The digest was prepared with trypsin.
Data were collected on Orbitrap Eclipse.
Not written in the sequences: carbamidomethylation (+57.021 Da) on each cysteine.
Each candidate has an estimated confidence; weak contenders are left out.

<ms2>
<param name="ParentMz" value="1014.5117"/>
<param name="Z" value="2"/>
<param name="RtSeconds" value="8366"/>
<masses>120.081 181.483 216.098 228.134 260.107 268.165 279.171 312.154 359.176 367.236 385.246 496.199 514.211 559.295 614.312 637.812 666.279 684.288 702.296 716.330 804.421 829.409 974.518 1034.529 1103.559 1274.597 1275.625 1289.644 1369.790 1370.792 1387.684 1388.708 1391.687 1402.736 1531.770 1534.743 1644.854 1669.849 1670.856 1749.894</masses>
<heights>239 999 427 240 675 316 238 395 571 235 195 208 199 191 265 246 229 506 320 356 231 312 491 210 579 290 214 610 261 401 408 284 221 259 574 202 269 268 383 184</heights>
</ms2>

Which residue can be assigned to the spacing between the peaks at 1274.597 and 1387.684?
The gap equals 113.087 and corresponds to leucine or isoleucine (L/I), which has a residue mass of 113.084.

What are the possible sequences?
VCVIDEIGKMELFSQLF
ID confidence: high, 99%

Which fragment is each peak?
120.08 = Imm-F; 260.11 = b2; 279.17 = y2; 359.18 = b3; 637.81 = b11^2; 716.33 = b6; 829.41 = b7; 1274.60 = b11; 1387.68 = b12; 1534.74 = b13; 1669.85 = y14; 1670.86 = y14 M+1

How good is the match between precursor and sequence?
The error is -0.9 ppm, given a calculated m/z of 1014.5127.